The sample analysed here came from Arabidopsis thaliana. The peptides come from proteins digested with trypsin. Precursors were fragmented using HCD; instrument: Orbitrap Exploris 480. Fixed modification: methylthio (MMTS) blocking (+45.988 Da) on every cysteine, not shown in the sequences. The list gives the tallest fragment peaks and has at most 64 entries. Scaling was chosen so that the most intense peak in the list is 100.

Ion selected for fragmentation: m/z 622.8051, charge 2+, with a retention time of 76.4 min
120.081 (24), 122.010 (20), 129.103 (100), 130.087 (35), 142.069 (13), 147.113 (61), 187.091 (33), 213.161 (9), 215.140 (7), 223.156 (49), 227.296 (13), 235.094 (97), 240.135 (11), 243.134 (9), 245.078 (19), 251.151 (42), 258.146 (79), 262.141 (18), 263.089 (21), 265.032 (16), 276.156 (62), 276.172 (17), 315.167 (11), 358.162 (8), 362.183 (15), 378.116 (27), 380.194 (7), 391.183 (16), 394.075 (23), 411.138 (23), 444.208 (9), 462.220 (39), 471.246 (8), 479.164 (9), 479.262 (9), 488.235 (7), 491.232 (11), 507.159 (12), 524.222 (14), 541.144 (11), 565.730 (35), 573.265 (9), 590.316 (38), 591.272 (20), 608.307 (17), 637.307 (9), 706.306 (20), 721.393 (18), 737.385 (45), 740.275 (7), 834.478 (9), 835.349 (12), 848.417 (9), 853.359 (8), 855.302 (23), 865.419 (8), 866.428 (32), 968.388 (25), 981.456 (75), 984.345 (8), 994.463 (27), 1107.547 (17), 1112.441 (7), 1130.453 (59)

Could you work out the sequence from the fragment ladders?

Neutral precursor mass: 1243.596 Da, from m/z 622.8051 at charge 2+.

Reading from the C-terminal end, the y series starts at water plus a proton (19.018):
y1 147.113: +128.095 = K
y2 262.141: +115.028 = D
y3 411.138: +148.997 = C(+45.99)
y4 524.222: +113.084 = L/I
y5 637.307: +113.085 = L/I
y7 865.419: +228.112 = a gap that fits D + L/I, or E + V, or M + P (order open)
y8 994.463: +129.044 = E
y9 1107.547: +113.084 = L/I
The gap from the last y ion to the whole peptide (MH+) is 137.06, which corresponds to H

In the b series, reading runs from the N-terminus and begins at a proton (1.007):
b2 251.151: +250.144 = a gap that fits H + L/I (order open)
b3 380.194: +129.043 = E
b4 479.262: +99.068 = V
b5 608.307: +129.045 = tentatively E
b6 721.393: +113.086 = L/I
b7 834.478: +113.085 = L/I
Going from the last b ion to the whole peptide (MH+ minus water): 392.11 = a gap that this step does not resolve

Together the steps give HLEV<gap 129.045>LLCDK, with each open stretch written as its mass. Mass does not tell L from I, so L stands for either.

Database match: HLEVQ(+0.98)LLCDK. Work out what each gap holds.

- Q(+0.98): calculated 129.043, observed 129.045
Whole peptide: calculated 1243.594 Da, measured 1243.596.

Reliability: 0.99
Peak labels: y1 = 147.113 | y2 = 262.141 | y3 = 411.138 | y4 = 524.222 | y5 = 637.307 | y7 = 865.419 | y8 = 994.463 | y9 = 1107.547 | b2 = 251.151 | b3 = 380.194 | b4 = 479.262 | b5 = 608.307 | b6 = 721.393 | b7 = 834.478 | y1-H2O = 129.103 | y1-NH3 = 130.087 | b3-H2O = 362.183 | a2 = 223.156 | internal-EVQ(+0.98) = 358.162 | internal-LCD = 378.116 | internal-LEVQ(+0.98) = 471.246